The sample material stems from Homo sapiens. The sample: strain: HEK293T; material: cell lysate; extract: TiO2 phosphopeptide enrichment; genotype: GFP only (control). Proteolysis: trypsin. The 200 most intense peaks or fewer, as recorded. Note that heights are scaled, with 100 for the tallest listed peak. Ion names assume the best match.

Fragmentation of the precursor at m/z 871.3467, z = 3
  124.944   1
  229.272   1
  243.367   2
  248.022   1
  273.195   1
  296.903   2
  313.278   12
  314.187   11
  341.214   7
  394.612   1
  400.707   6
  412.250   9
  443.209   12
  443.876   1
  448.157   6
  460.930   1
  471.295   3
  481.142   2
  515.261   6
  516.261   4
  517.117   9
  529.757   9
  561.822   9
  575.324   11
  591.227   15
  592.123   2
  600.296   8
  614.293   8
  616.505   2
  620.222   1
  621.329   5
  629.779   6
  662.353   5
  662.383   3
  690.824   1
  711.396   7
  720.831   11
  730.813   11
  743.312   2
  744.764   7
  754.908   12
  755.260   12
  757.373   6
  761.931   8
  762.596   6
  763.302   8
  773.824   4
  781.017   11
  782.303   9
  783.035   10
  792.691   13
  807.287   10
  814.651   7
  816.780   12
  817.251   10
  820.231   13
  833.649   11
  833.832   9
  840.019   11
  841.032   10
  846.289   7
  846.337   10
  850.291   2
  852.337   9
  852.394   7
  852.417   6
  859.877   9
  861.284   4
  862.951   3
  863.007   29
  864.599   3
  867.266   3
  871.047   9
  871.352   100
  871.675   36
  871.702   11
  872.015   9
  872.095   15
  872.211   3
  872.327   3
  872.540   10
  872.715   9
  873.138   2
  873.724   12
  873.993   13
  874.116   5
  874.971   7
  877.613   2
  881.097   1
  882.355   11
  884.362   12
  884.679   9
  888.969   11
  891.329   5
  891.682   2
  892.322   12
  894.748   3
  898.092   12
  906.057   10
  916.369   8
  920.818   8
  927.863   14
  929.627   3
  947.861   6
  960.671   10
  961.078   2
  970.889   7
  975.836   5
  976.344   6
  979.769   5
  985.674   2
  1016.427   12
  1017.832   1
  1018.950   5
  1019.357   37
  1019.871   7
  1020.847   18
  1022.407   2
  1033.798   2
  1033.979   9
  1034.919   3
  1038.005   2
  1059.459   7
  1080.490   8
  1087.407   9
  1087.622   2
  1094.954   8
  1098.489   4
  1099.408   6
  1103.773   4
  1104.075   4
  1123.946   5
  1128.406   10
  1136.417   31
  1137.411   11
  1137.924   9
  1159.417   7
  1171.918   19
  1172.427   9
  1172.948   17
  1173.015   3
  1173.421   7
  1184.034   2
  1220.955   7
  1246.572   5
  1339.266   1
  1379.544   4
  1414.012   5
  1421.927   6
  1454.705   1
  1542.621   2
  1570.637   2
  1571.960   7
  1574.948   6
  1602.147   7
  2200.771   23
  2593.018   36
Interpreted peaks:
1019.357,y17 2+
1136.417,y19 2+
2200.771,y18
1171.918,y20 2+
575.324,b6
1087.407,y19-H3PO4 2+
412.250,b5
833.832,y14-H3PO4 2+
1172.427,y20 2+ isotope
852.337,y22 3+
341.214,b4
400.707,y7 2+
515.261,y5
976.344,y16 2+ isotope
662.353,b7
975.836,y16 2+
516.261,y5 isotope
Shortlist:
- GLVAAYSGES(+79.97)DS(+79.97)EEEQERGGPER | 0.90
Calculated mass: 2611.0113 Da | Precursor error: +2.7 ppm | Backbone bonds with an ion: 8 of 22 | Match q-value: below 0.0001 | Precursor neutral mass: 2611.018 Da